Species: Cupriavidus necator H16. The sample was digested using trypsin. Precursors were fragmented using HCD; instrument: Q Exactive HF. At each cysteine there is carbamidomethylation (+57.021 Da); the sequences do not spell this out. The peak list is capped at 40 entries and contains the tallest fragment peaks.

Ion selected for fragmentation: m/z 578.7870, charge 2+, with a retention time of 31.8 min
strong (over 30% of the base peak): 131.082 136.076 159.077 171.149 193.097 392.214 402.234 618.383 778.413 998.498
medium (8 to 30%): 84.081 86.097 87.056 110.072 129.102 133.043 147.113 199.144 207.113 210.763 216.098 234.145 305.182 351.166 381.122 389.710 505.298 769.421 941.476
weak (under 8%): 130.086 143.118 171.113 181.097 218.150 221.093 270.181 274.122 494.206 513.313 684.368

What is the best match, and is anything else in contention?
SAGYCLISSAK
Match confidence: secure, 99%

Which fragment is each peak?
131.082 a2, 778.413 y7, 159.077 b2, 136.076 immonium Y, 998.498 y9, 392.214 y4, 193.097 int(GY-CO), 618.383 y6, 86.097 immonium L/I, 216.098 b3, 505.298 y5, 147.113 y1, 129.102 y1-H2O, 305.182 y3, 941.476 y8, 133.043 immonium C(cam), 381.122 int(GYC), 389.710 y7²⁺, 84.081 immonium K-NH3, 221.093 int(GY), 274.122 int(CL), 218.150 y2, 130.086 y1-NH3, 494.206 int(GYCL)